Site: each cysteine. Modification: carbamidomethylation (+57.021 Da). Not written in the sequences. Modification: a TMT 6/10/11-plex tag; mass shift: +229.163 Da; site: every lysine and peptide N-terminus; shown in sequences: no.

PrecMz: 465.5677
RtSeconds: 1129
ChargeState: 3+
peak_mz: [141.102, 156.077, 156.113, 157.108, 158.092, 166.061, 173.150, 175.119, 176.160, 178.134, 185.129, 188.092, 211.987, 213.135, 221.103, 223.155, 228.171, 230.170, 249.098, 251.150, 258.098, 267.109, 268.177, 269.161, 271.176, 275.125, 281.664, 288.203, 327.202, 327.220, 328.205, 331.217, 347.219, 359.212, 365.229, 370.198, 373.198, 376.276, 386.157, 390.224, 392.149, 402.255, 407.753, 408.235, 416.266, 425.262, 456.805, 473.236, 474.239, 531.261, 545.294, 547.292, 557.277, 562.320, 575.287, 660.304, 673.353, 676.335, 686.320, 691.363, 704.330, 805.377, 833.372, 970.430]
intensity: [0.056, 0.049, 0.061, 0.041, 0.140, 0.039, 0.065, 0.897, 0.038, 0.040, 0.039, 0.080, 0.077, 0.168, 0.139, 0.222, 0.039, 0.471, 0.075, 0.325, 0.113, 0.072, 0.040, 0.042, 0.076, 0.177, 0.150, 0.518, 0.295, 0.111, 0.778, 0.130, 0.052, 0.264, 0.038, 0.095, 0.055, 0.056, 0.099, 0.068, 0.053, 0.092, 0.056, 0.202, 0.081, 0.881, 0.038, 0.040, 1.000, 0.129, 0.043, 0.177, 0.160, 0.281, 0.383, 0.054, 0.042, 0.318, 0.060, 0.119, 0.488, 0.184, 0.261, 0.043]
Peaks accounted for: b2 at 474.239; y1 at 175.119; y3 at 425.262; y2 at 288.203; b4 at 704.330; cleaved tag at 230.170; b3 at 575.287; HL internal at 251.150; a4 at 676.335; y4 at 562.320; b1 at 359.212; b5 at 833.372; HL-CO internal at 223.155; y3-NH3 at 408.235; a5 at 805.377; a3 at 547.292; HH internal at 275.125; y3^2 at 213.135; b3-H2O at 557.277; y4^2 at 281.664; y1-NH3 at 158.092; a1 at 331.217; y5 at 691.363; y2-NH3 at 271.176; EH-H2O internal at 249.098; EH internal at 267.109; b4-H2O at 686.320; y4-NH3 at 545.294; b6 at 970.430; y5-H2O at 673.353; y1-H2O at 157.108
First choice: EDTEEHHLR, probability 0.99
PTMs: only the fixed ones | Calculated monoisotopic mass: 1393.6789 Da | Error: +1.7 ppm | Matched intensity: 73% | Bond coverage: 8 of 8 | Observed mass: 1393.681 Da | Residues whose order the peaks leave open: none

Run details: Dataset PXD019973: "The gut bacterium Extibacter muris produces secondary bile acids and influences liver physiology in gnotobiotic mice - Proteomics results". Organism: Mus musculus. Experimental condition: material: liver. The proteins underwent trypsin digestion. The mass spectrometer was Q Exactive HF.